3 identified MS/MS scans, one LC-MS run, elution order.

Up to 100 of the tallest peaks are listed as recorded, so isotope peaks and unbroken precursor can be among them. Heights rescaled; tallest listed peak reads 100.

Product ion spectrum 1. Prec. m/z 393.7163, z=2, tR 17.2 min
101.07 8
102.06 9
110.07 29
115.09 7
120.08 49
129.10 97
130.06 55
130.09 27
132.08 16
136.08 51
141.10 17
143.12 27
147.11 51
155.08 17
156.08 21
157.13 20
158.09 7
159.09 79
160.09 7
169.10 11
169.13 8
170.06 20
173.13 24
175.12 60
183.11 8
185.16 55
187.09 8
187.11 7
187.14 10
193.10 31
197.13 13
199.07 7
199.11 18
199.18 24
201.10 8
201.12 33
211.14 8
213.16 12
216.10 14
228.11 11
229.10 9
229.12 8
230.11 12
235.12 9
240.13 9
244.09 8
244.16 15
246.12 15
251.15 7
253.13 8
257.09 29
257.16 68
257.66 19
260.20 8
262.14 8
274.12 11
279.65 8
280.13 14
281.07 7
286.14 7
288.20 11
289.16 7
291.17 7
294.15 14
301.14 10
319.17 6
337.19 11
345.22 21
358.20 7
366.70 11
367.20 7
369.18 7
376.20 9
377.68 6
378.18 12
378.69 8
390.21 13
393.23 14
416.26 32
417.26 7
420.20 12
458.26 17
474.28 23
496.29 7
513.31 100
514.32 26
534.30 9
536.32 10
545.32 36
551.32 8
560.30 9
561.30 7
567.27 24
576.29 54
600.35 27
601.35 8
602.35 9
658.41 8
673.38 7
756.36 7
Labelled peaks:
mz,ion
175.12,y1 +R
345.22,y3 +AV
416.26,y4 +A
513.31,y5 +P
257.16,y5^2
600.35,y6 +S
274.12,b2 +WS
158.09,y1-NH3
496.29,y5-NH3
246.12,a2
240.13,internal-PAA
159.09,immonium W
160.09,immonium W M+1
257.66,y5^2 M+1
417.26,y4 M+1
514.32,y5 M+1
Best candidate: WSPAAVR (prob. 0.99)
Modifications: none

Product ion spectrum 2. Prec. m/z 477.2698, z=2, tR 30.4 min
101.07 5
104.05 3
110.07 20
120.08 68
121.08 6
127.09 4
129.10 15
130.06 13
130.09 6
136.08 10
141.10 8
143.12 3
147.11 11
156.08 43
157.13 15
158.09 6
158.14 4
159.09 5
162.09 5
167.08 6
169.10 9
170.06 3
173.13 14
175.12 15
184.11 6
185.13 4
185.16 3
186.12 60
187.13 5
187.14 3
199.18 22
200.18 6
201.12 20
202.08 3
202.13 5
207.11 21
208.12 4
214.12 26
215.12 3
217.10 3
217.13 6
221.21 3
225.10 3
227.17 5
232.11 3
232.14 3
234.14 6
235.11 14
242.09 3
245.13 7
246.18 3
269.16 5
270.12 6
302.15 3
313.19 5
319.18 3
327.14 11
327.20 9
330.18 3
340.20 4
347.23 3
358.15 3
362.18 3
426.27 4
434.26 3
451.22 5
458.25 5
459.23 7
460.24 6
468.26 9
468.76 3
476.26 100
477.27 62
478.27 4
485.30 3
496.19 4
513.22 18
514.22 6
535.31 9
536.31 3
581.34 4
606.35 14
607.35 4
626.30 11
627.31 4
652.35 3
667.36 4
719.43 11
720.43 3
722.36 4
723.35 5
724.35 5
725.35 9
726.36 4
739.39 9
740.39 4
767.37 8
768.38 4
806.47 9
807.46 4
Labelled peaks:
mz,ion
147.11,y1 +K
234.14,y2 +S
347.23,y3 +L
434.26,y4 +S
535.31,y5 +T
606.35,y6 +A
719.43,y7 +L
806.47,y8 +S
235.11,b2 +FS
129.10,y1-H2O
130.09,y1-NH3
217.10,b2-H2O
330.18,b3-H2O
207.11,a2
468.26,p-H2O^2
477.27,p^2
120.08,immonium F
121.08,immonium F M+1
208.12,a2 M+1
468.76,p-H2O^2 M+1
536.31,y5 M+1
607.35,y6 M+1
720.43,y7 M+1
807.46,y8 M+1
Best candidate: FSLATSLSK (prob. 0.99)
Modifications: none

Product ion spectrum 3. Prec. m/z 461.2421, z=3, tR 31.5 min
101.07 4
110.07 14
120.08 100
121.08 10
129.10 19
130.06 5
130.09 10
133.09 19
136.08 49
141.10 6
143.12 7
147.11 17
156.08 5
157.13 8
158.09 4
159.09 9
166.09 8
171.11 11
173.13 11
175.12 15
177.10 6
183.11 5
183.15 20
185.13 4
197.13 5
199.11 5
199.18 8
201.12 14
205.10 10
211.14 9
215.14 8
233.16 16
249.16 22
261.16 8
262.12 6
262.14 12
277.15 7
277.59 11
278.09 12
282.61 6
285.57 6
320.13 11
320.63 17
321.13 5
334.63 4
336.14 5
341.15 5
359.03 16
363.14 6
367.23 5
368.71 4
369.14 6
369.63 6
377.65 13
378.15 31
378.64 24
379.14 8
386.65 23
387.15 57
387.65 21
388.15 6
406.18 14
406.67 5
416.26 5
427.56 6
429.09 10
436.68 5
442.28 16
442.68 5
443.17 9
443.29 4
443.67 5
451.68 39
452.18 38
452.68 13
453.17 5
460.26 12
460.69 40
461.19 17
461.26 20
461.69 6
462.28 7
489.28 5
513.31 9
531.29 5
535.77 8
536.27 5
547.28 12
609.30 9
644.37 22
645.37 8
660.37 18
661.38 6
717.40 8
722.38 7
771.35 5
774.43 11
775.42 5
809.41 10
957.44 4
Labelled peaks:
mz,ion
147.11,y1 +K
262.14,y2 +D
547.28,y5 +GID
771.35,y7 +SH
957.44,y8 +W
535.77,y9^2 +L
427.56,y11^3 +PI
199.11,b2 +TP
129.10,y1-H2O
130.09,y1-NH3
609.30,b11-H2O^2
171.11,a2
110.07,immonium H
159.09,immonium W
536.27,y9^2 M+1
Best candidate: TPILWSHGIDDK (prob. 0.90)
Modifications: none

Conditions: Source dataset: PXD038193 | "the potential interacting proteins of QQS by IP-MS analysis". The sample derives from Arabidopsis thaliana. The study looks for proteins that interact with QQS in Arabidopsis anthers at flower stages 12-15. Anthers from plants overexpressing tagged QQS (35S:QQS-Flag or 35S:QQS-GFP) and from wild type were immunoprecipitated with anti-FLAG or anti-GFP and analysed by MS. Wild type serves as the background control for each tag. Proteins were proteolysed with trypsin. The instrument in this experiment was LTQ; ions were fragmented by HCD.